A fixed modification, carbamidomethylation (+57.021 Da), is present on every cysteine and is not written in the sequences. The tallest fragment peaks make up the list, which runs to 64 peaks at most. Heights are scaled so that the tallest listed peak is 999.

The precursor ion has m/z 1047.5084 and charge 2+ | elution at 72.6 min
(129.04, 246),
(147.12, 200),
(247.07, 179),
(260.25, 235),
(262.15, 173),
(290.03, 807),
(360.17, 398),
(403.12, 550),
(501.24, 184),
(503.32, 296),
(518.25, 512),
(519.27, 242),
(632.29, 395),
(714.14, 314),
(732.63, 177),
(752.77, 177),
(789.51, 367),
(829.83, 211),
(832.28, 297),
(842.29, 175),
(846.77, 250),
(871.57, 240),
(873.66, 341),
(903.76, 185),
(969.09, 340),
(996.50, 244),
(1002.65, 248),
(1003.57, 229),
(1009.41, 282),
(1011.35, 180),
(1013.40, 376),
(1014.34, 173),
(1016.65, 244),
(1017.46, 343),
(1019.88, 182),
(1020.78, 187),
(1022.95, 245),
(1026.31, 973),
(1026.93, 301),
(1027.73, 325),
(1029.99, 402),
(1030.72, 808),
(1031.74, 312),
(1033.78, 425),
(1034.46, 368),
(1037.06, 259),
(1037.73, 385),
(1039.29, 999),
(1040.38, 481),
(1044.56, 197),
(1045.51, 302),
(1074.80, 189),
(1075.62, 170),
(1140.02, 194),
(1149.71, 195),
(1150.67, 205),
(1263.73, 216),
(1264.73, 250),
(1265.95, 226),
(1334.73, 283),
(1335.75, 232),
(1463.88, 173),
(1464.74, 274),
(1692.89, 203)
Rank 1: [+43.0058]-DMIDLEANFEKIENELK
Assignment confidence: medium, 75%
Neutral mass: 2093.002 Da
Peak identities:
ion	m/z
y(1)-18	129.04
y(1)	147.12
y(2)	260.25
a(2)	262.15
b(2)	290.03
b(3)	403.12
y(4)	503.32
b(4)	518.25
y(5)	632.29
y(12)^2+	732.63
y(14)^2+	846.77
y(7)	873.66
y(8)	1002.65
y(9)	1149.71
y(10)	1263.73
y(11)	1334.73
y(11) isotope	1335.75
y(12)	1463.88

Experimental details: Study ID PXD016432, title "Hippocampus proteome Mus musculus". Organism: Mus musculus. Digestion of the proteins employed trypsin. Which instrument and fragmentation? Orbitrap Fusion ETD and HCD. Fragments were measured at unit resolution, so match them within 0.5 m/z.